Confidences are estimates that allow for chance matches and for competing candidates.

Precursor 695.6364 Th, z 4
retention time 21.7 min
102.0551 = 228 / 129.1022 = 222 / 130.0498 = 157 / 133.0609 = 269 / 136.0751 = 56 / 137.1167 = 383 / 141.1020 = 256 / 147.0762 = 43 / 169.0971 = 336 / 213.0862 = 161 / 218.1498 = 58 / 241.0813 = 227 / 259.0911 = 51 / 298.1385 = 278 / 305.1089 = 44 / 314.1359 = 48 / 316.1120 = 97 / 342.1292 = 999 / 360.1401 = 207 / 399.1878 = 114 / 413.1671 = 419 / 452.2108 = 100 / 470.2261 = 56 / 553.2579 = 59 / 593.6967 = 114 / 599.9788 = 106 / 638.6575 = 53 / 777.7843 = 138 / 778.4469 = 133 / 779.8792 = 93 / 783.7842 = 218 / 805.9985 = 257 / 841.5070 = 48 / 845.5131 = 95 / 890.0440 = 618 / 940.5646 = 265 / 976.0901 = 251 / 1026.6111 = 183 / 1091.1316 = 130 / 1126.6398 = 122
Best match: [+42.0106]-SETAPAETATPAPVEKSPAKKKATKKA
Est. probability: 99%
PTMs: acetylation on the N-terminus | Chemical formula: C121H207N33O41 | Monoisotopic mass: 2778.5127 Da | Mass error: +1.4 ppm | Protein match: Histone H1.5 (H1-5, P16401) | Species: Homo sapiens | Residues the ladder does not order: P13-K25, K26-A27
Peak identities: 218.1498 is y2; 805.9985 is y15(2+); 841.5070 is y16(2+); 890.0440 is y17(2+); 593.6967 is y17(3+); 940.5646 is y18(2+); 976.0901 is y19(2+); 1026.6111 is y20(2+); 1091.1316 is y21(2+); 1126.6398 is y22(2+); 783.7842 is y23(3+); 130.0498 is b1; 259.0911 is b2; 360.1401 is b3; 241.0813 is b2-H2O; 342.1292 is b3-H2O; 413.1671 is b4-H2O; 102.0551 is a1; 141.1020 is int AP-CO; 169.0971 is int AP; 298.1385 is int PAE; 399.1878 is int ETAP; 470.2261 is int PAETA

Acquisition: organism=Homo sapiens. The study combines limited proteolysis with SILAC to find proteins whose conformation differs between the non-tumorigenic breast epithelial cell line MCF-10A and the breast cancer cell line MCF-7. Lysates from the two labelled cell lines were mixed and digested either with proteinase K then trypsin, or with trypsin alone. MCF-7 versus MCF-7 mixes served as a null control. Sample details: strain: MCF-7; material: cell lysate; method: SILAC, Q Exactive; silac pair: MCF-7 vs MCF-7 control. The technique used to fragment the peptides was HCD.